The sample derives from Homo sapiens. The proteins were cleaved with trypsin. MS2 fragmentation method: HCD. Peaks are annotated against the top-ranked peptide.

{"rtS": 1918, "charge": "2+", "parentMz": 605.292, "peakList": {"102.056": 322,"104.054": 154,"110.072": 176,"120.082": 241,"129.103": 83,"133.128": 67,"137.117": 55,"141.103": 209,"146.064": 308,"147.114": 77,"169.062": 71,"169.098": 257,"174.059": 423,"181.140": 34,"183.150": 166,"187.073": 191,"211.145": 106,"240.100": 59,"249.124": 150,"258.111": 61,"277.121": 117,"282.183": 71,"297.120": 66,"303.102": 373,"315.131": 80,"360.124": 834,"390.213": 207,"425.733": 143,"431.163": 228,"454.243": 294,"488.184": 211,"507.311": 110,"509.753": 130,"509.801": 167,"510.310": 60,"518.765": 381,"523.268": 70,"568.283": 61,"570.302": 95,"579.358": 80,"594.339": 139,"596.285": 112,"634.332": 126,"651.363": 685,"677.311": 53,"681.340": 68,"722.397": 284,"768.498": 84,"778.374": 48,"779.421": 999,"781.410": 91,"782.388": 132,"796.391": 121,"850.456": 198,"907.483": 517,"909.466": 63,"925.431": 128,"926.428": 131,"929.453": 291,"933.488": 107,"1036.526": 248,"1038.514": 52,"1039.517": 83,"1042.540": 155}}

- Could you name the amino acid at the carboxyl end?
  It is lysine (K).

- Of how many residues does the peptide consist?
  12 residues long.

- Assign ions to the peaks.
  * 147.114 = y1 +K
* 507.311 = y4 +GFR
* 594.339 = y5 +S
* 651.363 = y6 +G
* 722.397 = y7 +A
* 779.421 = y8 +G
* 390.213 = y8++
* 850.456 = y9 +A
* 425.733 = y9++
* 907.483 = y10 +G
* 454.243 = y10++
* 1036.526 = y11 +E
* 518.765 = y11++
* 174.059 = b1 +(+42.01)-M
* 303.102 = b2 +E
* 360.124 = b3 +G
* 431.163 = b4 +A
* 488.184 = b5 +G
* 129.103 = y1-H2O
* 634.332 = y6-NH3
* 146.064 = a1
* 596.285 = parent-H2O++
* 169.062 = internal-EG-H2O
* 187.073 = internal-EG
* 240.100 = internal-EGA-H2O
* 258.111 = internal-EGA
* 315.131 = internal-EGAG
* 102.056 = imm E
* 104.054 = imm M
* 120.082 = imm F

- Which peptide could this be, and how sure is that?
  (+42.01)-MEGAGAGSGFRK, probability 0.99

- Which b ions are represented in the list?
  b1, b2, b3, b4 and b5.